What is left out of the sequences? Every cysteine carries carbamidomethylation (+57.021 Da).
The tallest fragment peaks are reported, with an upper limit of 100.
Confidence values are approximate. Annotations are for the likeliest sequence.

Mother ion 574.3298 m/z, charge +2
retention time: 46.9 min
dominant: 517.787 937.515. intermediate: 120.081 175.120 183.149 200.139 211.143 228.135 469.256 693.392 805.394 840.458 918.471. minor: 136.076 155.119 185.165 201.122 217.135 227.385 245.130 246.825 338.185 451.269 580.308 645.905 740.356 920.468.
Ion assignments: y1 (175.120) | y2 (338.185) | y3 (451.269) | y4 (580.308) | y5 (693.392) | y6 (840.458) | y7 (937.515) | y7^2+ (469.256) | y8^2+ (517.787) | b2 (211.143) | a2 (183.149) | int PF-28 (217.135) | int PF (245.130) | imm F (120.081) | imm Y (136.076)
ID: LPPFIEIYR
Chance of being right: 0.99
Modifications: none
Monoisotopic mass: 1146.6437 Da
Matched intensity: 76%
Cleavages seen: 8 of 8
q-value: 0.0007
Source protein: Acetylornithine deacetylase (argE, Q8X742)
Taxon: Escherichia coli
Order not shown by the fragments: none

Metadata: The study's record names Escherichia coli and Saccharomyces cerevisiae. Proteins were subjected to digestion with trypsin. The spectra come from Orbitrap Exploris 480, and fragmentation was by HCD.